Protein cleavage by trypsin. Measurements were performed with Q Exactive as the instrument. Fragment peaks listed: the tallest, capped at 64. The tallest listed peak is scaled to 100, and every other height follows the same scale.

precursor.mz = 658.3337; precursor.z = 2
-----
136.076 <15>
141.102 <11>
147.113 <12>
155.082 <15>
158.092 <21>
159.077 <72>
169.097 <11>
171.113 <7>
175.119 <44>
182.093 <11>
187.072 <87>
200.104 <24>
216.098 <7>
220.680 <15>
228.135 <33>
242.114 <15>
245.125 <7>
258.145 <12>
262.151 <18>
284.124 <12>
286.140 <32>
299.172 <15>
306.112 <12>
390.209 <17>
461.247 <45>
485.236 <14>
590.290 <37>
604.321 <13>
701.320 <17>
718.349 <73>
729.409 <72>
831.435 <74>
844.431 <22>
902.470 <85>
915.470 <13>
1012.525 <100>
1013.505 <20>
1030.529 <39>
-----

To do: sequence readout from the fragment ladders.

The precursor appears at m/z 658.3337 with charge 2+; its neutral mass is 1314.653 Da.

From a start of water plus a proton (19.018), the y ions read from the C-terminal end:
y1 175.119: +156.101 = R
y2 262.151: +87.032 = S
y3 390.209: +128.058 = Q
y4 461.247: +71.038 = A
y5 590.290: +129.043 = E
y6 718.349: +128.059 = Q
y7 831.435: +113.086 = L/I
y8 902.470: +71.035 = A
y9 1030.529: +128.059 = Q
Last y ion to whole peptide (MH+): 285.13 = maybe E + R, or V + W; order not shown

Beginning at a proton (1.007), read the b ions from the N-terminus:
b? 187.072: +186.065 = maybe W, or A + D, or E + G; order not shown
b? 286.140: +99.068 = V
b? 485.236: +199.096 = maybe A + Q; order not shown

The steps fix [gap 186.065]VQALQEAQSR, where a mass stands for residues that they leave open. L = Leu or Ile.

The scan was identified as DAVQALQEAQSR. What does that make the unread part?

Gap 186.065 -> DA (186.064)
Total: 1314.653 Da calculated, 1314.653 Da from the precursor.

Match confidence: very high, 99%
Annotation:
158.092 y1-NH3
159.077 a2
171.113 AV internal
175.119 y1
187.072 b2
200.104 QA internal
216.098 QS internal
228.135 VQ internal
245.125 y2-NH3
258.145 a3
262.151 y2
286.140 b3
299.172 AVQ internal
390.209 y3
461.247 y4
485.236 b5
590.290 y5
701.320 y6-NH3
718.349 y6
831.435 y7
902.470 y8
1012.525 y9-H2O
1013.505 y9-NH3
1030.529 y9